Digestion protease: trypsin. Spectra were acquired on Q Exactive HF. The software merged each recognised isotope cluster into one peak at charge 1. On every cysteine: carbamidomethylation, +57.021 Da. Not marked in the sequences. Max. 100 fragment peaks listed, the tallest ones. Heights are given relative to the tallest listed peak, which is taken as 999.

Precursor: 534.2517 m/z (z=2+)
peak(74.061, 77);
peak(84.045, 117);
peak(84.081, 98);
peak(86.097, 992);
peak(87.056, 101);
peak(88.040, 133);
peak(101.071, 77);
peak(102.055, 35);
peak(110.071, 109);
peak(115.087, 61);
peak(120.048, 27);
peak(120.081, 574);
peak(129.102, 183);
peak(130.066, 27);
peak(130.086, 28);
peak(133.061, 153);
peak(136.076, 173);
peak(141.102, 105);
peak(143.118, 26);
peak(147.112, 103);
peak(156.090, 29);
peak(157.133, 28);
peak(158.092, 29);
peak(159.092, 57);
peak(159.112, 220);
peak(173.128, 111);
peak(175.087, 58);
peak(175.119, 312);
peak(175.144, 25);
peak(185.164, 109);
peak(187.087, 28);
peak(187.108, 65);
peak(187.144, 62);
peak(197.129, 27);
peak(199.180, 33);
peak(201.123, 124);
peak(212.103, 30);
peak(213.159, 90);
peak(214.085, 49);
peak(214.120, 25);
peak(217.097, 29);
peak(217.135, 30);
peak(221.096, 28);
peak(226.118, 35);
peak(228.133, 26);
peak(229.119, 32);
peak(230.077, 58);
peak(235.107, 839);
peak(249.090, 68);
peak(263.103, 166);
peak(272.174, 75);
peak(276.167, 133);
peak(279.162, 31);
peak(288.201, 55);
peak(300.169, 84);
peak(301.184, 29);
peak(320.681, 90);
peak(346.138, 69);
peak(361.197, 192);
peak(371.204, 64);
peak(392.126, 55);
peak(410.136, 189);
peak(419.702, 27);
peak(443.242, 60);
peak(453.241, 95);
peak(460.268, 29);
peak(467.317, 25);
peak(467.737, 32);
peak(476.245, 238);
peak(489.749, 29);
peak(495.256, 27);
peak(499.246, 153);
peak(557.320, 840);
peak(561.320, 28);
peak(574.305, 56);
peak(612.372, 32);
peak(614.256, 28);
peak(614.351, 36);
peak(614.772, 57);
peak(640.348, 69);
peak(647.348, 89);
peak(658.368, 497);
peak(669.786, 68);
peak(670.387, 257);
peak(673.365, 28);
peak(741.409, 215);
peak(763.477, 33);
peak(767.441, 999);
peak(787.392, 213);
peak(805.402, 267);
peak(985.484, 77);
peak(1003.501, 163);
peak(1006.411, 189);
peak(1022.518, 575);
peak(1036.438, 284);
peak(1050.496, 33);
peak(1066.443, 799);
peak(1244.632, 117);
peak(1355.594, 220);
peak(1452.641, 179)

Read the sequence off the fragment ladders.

Precursor: m/z 534.2517; charge: 2+; neutral mass: 1066.489 Da.

y series (read from the C-terminus; start 19.018, water plus a proton):
y1 175.119: +156.101 = R
y2 361.197: +186.078 = W
y3 460.268: +99.071 = V
y4 557.320: +97.052 = P
y5 658.368: +101.048 = T
y6 805.402: +147.034 = M(+15.99)
Gap from the last y ion to MH+: 262.09 = a gap that may be D + F, or M + M (this step gives no order)

Reading the b ions from the N-terminus, with a proton (1.007) as the start:
b2 263.103: +262.096 = a gap that may be D + F, or M + M (this step gives no order)
b3 410.136: +147.033 = M(+15.99)

Combined: (262.096 Da)M[Oxidation]TPVWR. These steps give only the mass of each gap.

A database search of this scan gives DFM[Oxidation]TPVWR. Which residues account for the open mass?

- DF: calculated 262.095, observed 262.096
Whole peptide: calculated 1066.491 Da, measured 1066.489.

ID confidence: very high
Peak labels:
mz,ion
557.320,y4+
235.107,a2+
120.081,imm. F
658.368,y5+
175.119,y1+
805.402,y6+
741.409,y6-CH4SO+
787.392,y6-H2O+
361.197,y2+
410.136,b3+
263.103,b2+
88.040,a1+
320.681,y5-H2O++
74.061,imm. T
346.138,b3-CH4SO+
443.242,y3-NH3+
159.092,imm. W
392.126,b3-H2O+
467.737,y7-H2O++
279.162,y4++
158.092,y1-NH3+
460.268,y3+